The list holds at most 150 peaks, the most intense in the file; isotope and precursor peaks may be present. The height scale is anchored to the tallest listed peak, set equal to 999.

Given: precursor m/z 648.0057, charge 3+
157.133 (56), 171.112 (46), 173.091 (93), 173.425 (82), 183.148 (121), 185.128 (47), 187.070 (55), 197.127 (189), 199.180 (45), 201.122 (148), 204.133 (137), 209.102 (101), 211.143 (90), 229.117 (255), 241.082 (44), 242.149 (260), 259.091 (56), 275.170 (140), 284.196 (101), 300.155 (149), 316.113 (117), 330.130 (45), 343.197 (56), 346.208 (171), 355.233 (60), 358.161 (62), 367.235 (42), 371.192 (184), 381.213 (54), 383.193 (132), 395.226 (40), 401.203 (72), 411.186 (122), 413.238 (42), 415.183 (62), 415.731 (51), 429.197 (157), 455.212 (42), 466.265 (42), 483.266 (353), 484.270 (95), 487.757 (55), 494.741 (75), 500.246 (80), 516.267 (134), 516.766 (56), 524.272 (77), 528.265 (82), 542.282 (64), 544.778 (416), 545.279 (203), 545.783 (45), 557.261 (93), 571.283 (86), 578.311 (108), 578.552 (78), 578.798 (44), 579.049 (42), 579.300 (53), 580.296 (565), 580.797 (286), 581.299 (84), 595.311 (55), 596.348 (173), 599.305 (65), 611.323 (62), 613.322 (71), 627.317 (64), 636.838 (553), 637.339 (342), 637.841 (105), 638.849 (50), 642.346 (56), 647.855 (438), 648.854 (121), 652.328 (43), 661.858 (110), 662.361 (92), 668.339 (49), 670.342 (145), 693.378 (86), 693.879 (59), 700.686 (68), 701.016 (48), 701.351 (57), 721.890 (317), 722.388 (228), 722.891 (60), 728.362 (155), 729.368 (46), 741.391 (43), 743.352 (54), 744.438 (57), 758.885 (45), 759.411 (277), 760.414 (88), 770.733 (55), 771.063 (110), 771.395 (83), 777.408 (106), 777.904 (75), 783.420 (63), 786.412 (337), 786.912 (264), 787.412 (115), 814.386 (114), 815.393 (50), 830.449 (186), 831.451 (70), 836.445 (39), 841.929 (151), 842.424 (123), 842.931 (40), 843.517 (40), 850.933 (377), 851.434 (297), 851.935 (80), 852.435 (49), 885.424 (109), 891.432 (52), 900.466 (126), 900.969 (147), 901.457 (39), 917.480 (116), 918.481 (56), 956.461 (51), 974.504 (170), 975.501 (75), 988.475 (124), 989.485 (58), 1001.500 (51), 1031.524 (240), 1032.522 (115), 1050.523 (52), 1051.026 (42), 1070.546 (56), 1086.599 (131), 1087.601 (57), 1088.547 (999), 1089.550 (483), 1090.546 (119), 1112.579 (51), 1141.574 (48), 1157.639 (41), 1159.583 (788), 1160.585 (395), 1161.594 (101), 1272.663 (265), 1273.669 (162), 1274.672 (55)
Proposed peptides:
* AAVEEGIIAGGGSAYIHAAGK	99%
Modified residues: none
Chemical formula: C85H136N24O28
Theoretical neutral mass: 1940.9956 Da
Error: -0.2 ppm
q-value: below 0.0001
Precursor neutral mass: 1940.995 Da
Order not shown by the fragments: G20-K21
Fragment ions: y(2) 204.133; y(3) 275.170; y(4) 346.208; y(5) 483.266; y(6) 596.348; y(7) 759.411; y(8) 830.449; y(8)(2+) 415.731; y(9) 917.480; y(10) 974.504; y(10)(2+) 487.757; y(11) 1031.524; y(11)(2+) 516.267; y(12) 1088.547; y(12)(2+) 544.778; y(13) 1159.583; y(13)(2+) 580.296; y(14) 1272.663; y(14)(2+) 636.838; y(15)(2+) 693.378; y(16)(2+) 721.890; y(17)(2+) 786.412; y(18)(2+) 850.933; y(19)(2+) 900.466; b(3) 242.149; b(4) 371.192; b(6) 557.261; b(7) 670.342; b(8) 783.420; y(12)-18 1070.546; y(13)-18 1141.574; y(13)-18(2+) 571.283; y(17)-18(2+) 777.408; y(18)-18(2+) 841.929; b(7)-18 652.328; b(9)-18 836.445; a(4) 343.197; a(7) 642.346; internal IA-28 157.133; internal AV 171.112; internal IA 185.128; internal EG 187.070; internal VE-28 201.122; internal HA 209.102; internal VE 229.117; internal EE-18 241.082; internal EE 259.091; internal GII 284.196; internal AVE 300.155; internal EEG 316.113; internal GIIA 355.233; internal VEE 358.161; internal EGII 413.238; internal VEEG 415.183; internal AVEE 429.197; y(5) isotope 484.270; y(11)(2+) isotope 516.766; y(12)(2+) isotope 545.279; y(12)(2+) 2nd isotope 545.783; y(13)(2+) isotope 580.797; y(13)(2+) 2nd isotope 581.299; y(14)(2+) isotope 637.339; y(14)(2+) 2nd isotope 637.841; y(15)(2+) isotope 693.879; y(16)(2+) isotope 722.388; y(16)(2+) 2nd isotope 722.891; y(7) isotope 760.414; y(17)-18(2+) isotope 777.904; y(17)(2+) isotope 786.912; y(17)(2+) 2nd isotope 787.412; y(8) isotope 831.451; y(18)-18(2+) isotope 842.424; y(18)-18(2+) 2nd isotope 842.931; y(18)(2+) isotope 851.434; y(18)(2+) 2nd isotope 851.935; y(18)(2+) 3rd isotope 852.435; y(19)(2+) isotope 900.969; y(9) isotope 918.481; y(10) isotope 975.501; y(11) isotope 1032.522; y(12) isotope 1089.550; y(12) 2nd isotope 1090.546; y(13) isotope 1160.585; y(13) 2nd isotope 1161.594; y(14) isotope 1273.669; y(14) 2nd isotope 1274.672

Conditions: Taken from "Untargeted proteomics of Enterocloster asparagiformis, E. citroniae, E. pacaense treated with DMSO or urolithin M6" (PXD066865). Conditions of this sample: material: cell lysate; treatment: vehicle (DMSO); time: 4 h. Digested with trypsin. MS/MS acquired on Orbitrap Fusion.